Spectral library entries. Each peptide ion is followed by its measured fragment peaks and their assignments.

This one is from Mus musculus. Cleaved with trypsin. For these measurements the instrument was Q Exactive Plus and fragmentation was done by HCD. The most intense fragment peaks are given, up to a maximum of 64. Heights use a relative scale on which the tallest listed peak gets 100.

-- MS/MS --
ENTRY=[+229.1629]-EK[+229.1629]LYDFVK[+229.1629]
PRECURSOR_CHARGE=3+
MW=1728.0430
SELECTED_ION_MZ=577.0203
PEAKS
[110.07,16]
[120.08,21] (Imm-F)
[133.04,6]
[136.08,15] (Imm-Y)
[157.13,5]
[159.09,5]
[159.13,5]
[173.15,6]
[175.16,5]
[176.16,7]
[186.15,4]
[188.16,9]
[218.15,6]
[219.14,4]
[221.16,5]
[230.17,94] (tag ion)
[248.18,7]
[331.22,10] (a1)
[344.74,16]
[353.70,9]
[358.23,4]
[358.74,22] (b2(2+))
[359.21,15] (b1)
[367.70,5]
[376.27,58] (y1)
[385.70,21]
[399.70,18]
[401.28,23]
[415.28,16] (b3(2+))
[435.23,12]
[447.31,15]
[449.23,5]
[471.31,4]
[475.34,16] (y2)
[482.81,12]
[496.81,12] (b4(2+))
[518.33,5]
[553.82,7]
[554.32,100] (b5(2+))
[560.40,6]
[561.35,5]
[561.40,7]
[613.86,5]
[622.41,44] (y3)
[627.86,14] (b6(2+))
[661.33,7]
[677.39,6] (b7(2+))
[685.92,8] (y7(2+))
[737.44,14] (y4)
[750.44,9]
[753.38,8]
[754.39,12]
[778.96,5]
[785.96,21]
[786.46,51]
[900.50,10] (y5)
[949.51,5]
[950.51,9]
[952.52,8]
[1013.58,5] (y6)
[1107.64,10] (b5)
[1414.79,7]
[1416.79,5]
[1418.81,6]
P(correct): 99%

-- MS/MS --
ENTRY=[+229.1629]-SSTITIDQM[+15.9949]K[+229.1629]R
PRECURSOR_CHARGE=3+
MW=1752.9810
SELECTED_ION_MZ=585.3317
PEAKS
[101.07,2] (Imm-Q)
[110.07,3]
[133.04,6]
[171.05,1]
[175.12,8] (y1)
[188.16,1]
[230.17,26] (tag ion)
[265.68,1]
[266.69,5] (y2(2+))
[289.21,2] (a1)
[301.24,4]
[317.20,3] (b1)
[329.24,2]
[329.71,2]
[354.72,1]
[360.21,2]
[363.23,4]
[363.73,3]
[371.74,2]
[372.24,38]
[376.27,10]
[404.24,11] (b2)
[415.25,1]
[472.27,3]
[488.27,2]
[505.28,12] (b3)
[515.35,3] (y2-NH3)
[528.33,2]
[535.65,6]
[536.30,8]
[540.32,4]
[549.33,2]
[549.66,4]
[550.34,2]
[558.00,3]
[563.34,2]
[563.67,9]
[564.00,100] (parent-CH4SO(3+))
[570.38,3]
[580.33,2]
[590.37,1] (a4)
[598.38,3]
[601.35,2]
[618.36,9] (b4)
[641.36,3]
[687.40,3]
[688.37,3]
[701.40,4] (b5-H2O)
[719.41,10] (b5)
[730.91,2]
[743.47,3] (y4-CH4SO)
[757.92,1]
[758.43,5]
[766.43,7]
[766.93,14]
[767.44,16]
[778.89,2]
[779.39,3]
[799.43,4]
[832.49,1] (b6)
[841.47,2]
[947.52,13] (b7)
[1375.73,2]
[1379.75,1]
P(correct): 99%

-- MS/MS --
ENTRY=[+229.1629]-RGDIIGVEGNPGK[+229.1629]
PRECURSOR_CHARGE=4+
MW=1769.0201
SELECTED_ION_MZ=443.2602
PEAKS
[102.05,12] (Imm-E)
[110.07,4]
[133.09,2]
[136.08,13]
[155.08,4] (internal-PG)
[157.10,4] (internal-GV)
[158.09,6]
[169.06,6]
[172.07,4] (internal-GN)
[173.15,2]
[175.12,20]
[188.16,2]
[196.06,2]
[220.07,4]
[230.17,53] (tag ion)
[238.08,3]
[243.67,5]
[248.18,9]
[262.21,2]
[265.68,69] (y3(2+))
[270.67,2]
[279.66,67] (b3(2+))
[298.66,4]
[305.67,18]
[336.20,8] (b4(2+))
[376.27,35] (y1)
[378.75,9]
[392.74,5] (b5(2+))
[416.23,2]
[421.26,46] (b6(2+))
[433.29,100] (y2)
[439.26,4]
[456.79,26]
[470.79,25] (b7(2+))
[521.31,7]
[529.32,6]
[530.35,32] (y3)
[535.31,16] (b8(2+))
[539.34,13]
[541.29,6] (b3-NH3)
[549.29,2]
[558.32,12] (b3)
[563.82,17] (b9(2+))
[572.84,2]
[582.62,3]
[582.66,3]
[598.33,7]
[600.35,16]
[612.33,7] (b10-NH3(2+))
[614.33,2]
[620.84,5] (b10(2+))
[621.35,7] (b10(2+) iso1)
[654.37,7] (b4-NH3)
[671.40,5] (b4)
[678.33,6]
[713.43,3]
[729.42,4]
[730.42,8]
[732.44,2]
[733.43,3]
[784.48,2] (b5)
[824.48,6] (b6-NH3)
[841.50,27] (b6)
[912.57,4]
P(correct): 99%

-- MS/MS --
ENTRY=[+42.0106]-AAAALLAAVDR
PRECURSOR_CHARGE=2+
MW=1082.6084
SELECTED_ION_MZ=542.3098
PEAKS
[102.06,1]
[110.07,2]
[112.09,2] (Imm-R-NH3)
[114.05,2] (b1)
[115.09,4] (internal-AA-CO)
[116.07,3]
[120.08,5]
[136.08,2]
[143.08,7] (internal-AA)
[143.12,3] (internal-AV-CO)
[157.10,4] (a2)
[157.13,4] (internal-AL-CO)
[158.06,3]
[158.09,6] (y1-NH3)
[169.10,2]
[171.11,2] (internal-AV)
[175.12,47] (y1)
[185.09,77] (b2)
[185.13,7] (internal-AL)
[197.13,2]
[199.11,2]
[199.18,3] (internal-LL-CO)
[211.14,2]
[212.10,1]
[214.12,6] (internal-AAA)
[215.10,2] (internal-VD)
[227.17,3] (internal-LL)
[228.13,9] (a3)
[230.11,1]
[230.17,11]
[242.15,1] (internal-AAV)
[248.18,2]
[255.11,2]
[256.13,100] (b3)
[256.16,10] (internal-AAL)
[273.12,12] (y2-NH3)
[286.14,2] (internal-AVD)
[290.14,6] (y2)
[298.21,6] (internal-ALL)
[327.17,60] (b4)
[327.20,3] (internal-AAAL)
[327.24,2]
[341.25,2]
[342.13,3]
[343.25,2]
[355.23,1] (internal-LAAV)
[357.17,1] (internal-AAVD)
[369.25,3] (internal-AALL)
[372.19,5] (y3-NH3)
[376.27,4]
[389.21,5] (y3)
[440.25,11] (b5)
[440.29,2]
[443.18,2]
[443.22,2] (y4-NH3)
[460.25,14] (y4)
[514.26,2] (y5-NH3)
[524.35,6]
[531.29,31] (y5)
[553.33,2] (b6)
[644.37,30] (y6)
[757.45,18] (y7)
[828.49,15] (y8)
[899.53,3] (y9)
P(correct): 99%

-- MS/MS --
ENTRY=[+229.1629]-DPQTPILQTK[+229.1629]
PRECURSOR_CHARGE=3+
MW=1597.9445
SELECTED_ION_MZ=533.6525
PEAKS
[101.07,6] (Imm-Q)
[102.06,13]
[110.07,37]
[120.08,14]
[133.06,7]
[136.08,35]
[175.12,24]
[176.16,5]
[183.15,55]
[185.09,6]
[211.14,27]
[226.12,6]
[230.17,100] (tag ion)
[242.15,7]
[248.18,10]
[263.19,10]
[272.09,8]
[273.21,6]
[285.66,7]
[294.19,7] (y3-H2O(2+))
[327.18,26]
[336.18,6]
[338.18,7]
[345.20,53] (b1)
[358.70,13]
[375.70,5]
[376.27,82] (y1)
[390.20,17]
[415.24,6]
[420.21,6]
[425.25,10]
[434.91,5]
[442.25,6] (b2)
[459.27,17]
[459.31,6] (y2-H2O)
[461.28,5]
[465.75,15]
[466.00,18]
[473.33,8]
[477.32,57] (y2)
[487.31,5]
[489.27,21]
[496.77,8]
[505.32,7]
[531.76,6]
[542.31,8] (a3)
[543.36,12]
[548.32,21]
[561.29,19]
[570.31,40] (b3)
[587.33,8]
[587.37,9] (y3-H2O)
[588.35,16] (y3-NH3)
[602.35,10]
[605.38,37] (y3)
[627.33,17]
[643.36,13] (a4)
[653.34,35] (b4-H2O)
[671.35,52] (b4)
[689.38,6]
[716.39,10]
[718.46,26] (y4)
[853.49,9] (a6)
[881.49,17] (b6)
P(correct): 99%